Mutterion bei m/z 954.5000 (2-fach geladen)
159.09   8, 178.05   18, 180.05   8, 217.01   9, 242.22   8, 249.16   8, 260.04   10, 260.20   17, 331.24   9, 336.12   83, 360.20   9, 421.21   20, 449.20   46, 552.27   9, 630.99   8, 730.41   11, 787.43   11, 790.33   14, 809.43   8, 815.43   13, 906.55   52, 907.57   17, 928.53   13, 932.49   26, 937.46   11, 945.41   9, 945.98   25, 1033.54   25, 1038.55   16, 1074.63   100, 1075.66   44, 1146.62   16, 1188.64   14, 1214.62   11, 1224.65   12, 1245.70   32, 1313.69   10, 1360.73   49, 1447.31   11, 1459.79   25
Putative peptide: GDYIVDGNPAPHDILAIK
Match confidence: highly likely, 90%
Chemical formula: C86H134N22O27
Theoretical neutral mass: 1906.9789 Da
Mass error: +3.4 ppm
Intensity explained: 55%
Bonds covered: 8 of 17
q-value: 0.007
Neutral mass: 1906.985 Da
Assigned peaks:
| m/z | ion |
|---|---|
| 260.20 | y2 |
| 331.24 | y3 |
| 336.12 | b3 |
| 421.21 | a4 |
| 449.20 | b4 |
| 730.41 | y14^2 |
| 906.55 | y8 |
| 945.98 | precursor-NH3^2 |
| 1074.63 | y10 |
| 1245.70 | y12 |
| 1360.73 | y13 |
| 1459.79 | y14 |

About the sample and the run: Species in the dataset: Methylocystis rosea SV97 and Methylocapsa palsarum. The study asks how atmospheric methane-oxidizing bacteria adjust their proteome to grow on air. Filter cultures of three strains (Methylocapsa gorgona MG08, Methylocystis rosea SV97, Methylocapsa palsarum NE2) were grown on air (~1.9 p.p.m.v. CH4) for seven months or on ~1000 p.p.m.v. CH4 in air for two weeks. Their proteomes were compared by label-free LC-MS/MS. Sample details: strain: MG08; material: cells from filter culture. Enzyme: trypsin. Spectra were recorded on Orbitrap Exploris 480 using HCD fragmentation.